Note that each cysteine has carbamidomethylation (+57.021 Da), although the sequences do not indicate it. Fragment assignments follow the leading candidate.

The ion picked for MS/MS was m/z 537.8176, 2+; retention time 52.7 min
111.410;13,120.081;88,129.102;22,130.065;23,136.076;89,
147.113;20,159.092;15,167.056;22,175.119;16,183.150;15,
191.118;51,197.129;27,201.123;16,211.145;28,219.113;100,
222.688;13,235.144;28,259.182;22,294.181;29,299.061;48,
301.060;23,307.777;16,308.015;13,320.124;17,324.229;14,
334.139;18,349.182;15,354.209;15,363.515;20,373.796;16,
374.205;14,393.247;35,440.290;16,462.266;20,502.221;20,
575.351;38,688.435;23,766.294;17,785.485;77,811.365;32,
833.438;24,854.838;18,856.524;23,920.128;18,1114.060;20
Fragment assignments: 175.119 [y1 +R], 349.182 [y3 +SS], 462.266 [y4 +L], 575.351 [y5 +L], 688.435 [y6 +L], 785.485 [y7 +P], 393.247 [y7^2+], 856.524 [y8 +A], 219.113 [b2 +FA], 191.118 [a2], 324.229 [int(PLL)], 120.081 [Imm-F]
Match: FAAPLLLSSR
ID confidence: 0.99
Modifications: none
Elemental formula: C50H83N13O13
Calculated monoisotopic mass: 1073.6233 Da
Bonds covered: 7 of 9
Organism: Mycobacterium tuberculosis
Residues whose order the peaks leave open: F1-A2

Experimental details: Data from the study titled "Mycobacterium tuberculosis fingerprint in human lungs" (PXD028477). Species listed for the study: Homo sapiens and Mycobacterium tuberculosis H37Rv. Recorded for this sample: material: exhaled breath condensate; extract: total protein, trypsin digest. The protease used was trypsin. The instrument was Q Exactive HF-X.